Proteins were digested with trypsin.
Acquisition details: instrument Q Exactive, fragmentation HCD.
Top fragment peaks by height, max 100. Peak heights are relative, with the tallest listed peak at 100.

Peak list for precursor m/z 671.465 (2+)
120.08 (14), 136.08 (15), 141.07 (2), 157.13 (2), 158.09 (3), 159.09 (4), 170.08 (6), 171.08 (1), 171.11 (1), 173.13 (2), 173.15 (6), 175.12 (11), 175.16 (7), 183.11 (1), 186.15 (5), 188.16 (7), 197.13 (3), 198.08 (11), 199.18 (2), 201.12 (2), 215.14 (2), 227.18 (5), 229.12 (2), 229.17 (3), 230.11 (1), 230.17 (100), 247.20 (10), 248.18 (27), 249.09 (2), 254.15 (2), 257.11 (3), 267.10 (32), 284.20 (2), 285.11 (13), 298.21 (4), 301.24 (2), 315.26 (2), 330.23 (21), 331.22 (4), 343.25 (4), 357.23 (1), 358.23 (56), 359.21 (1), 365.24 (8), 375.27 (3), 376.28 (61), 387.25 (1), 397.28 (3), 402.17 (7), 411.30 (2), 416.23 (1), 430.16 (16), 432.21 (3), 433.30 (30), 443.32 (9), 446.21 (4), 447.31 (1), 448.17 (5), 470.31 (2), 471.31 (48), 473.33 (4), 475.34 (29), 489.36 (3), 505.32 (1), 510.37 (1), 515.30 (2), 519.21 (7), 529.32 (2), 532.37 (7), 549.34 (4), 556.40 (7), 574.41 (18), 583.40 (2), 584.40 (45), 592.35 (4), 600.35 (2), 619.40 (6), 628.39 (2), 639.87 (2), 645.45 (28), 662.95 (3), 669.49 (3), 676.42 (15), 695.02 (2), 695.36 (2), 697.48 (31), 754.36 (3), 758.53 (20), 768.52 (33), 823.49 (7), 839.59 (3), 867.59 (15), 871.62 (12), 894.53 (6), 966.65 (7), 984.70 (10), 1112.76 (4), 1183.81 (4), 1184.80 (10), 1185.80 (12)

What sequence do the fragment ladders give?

Precursor (2+) at m/z 671.465: neutral mass 1340.915 Da.

Take water plus a proton (19.018) as the start and read the y series from the C-terminus:
y1 376.28: +357.26 = K(+229.16)
y2 475.34: +99.06 = V
y3 574.41: +99.07 = V
y4 645.45: +71.04 = A
y5 758.53: +113.08 = L/I
y6 871.62: +113.09 = L/I
y7 984.70: +113.08 = L/I
Subtracting the last y ion from MH+: 357.22 = Q with the terminal +229.16

b series, read from the N-terminus, beginning at a proton (1.007):
b1 358.23: +357.22 = Q with the terminal +229.16
b2 471.31: +113.08 = L/I
b3 584.40: +113.09 = L/I
b4 697.48: +113.08 = L/I
b5 768.52: +71.04 = A
b6 867.59: +99.07 = V
b7 966.65: +99.06 = V
Spacing between the final b ion and MH+ minus water: 357.26 = K(+229.16)

(+229.16)-QLLLAVVK(+229.16) matches; calculated mass 1340.916 Da. These steps cannot tell L from I.

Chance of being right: 99%
Peak annotations: 376.28 = y1 | 475.34 = y2 | 574.41 = y3 | 645.45 = y4 | 758.53 = y5 | 871.62 = y6 | 984.70 = y7 | 358.23 = b1 | 471.31 = b2 | 584.40 = b3 | 697.48 = b4 | 768.52 = b5 | 867.59 = b6 | 966.65 = b7 | 330.23 = a1 | 443.32 = a2 | 556.40 = a3 | 669.49 = a4 | 839.59 = a6 | 662.95 = parent-NH3^2+ | 171.11 = internal AV | 199.18 = internal LL-CO | 227.18 = internal LL | 284.20 = internal LAV | 298.21 = internal LLA | 397.28 = internal LLAV | 411.30 = internal LLLA | 230.17 = intact tag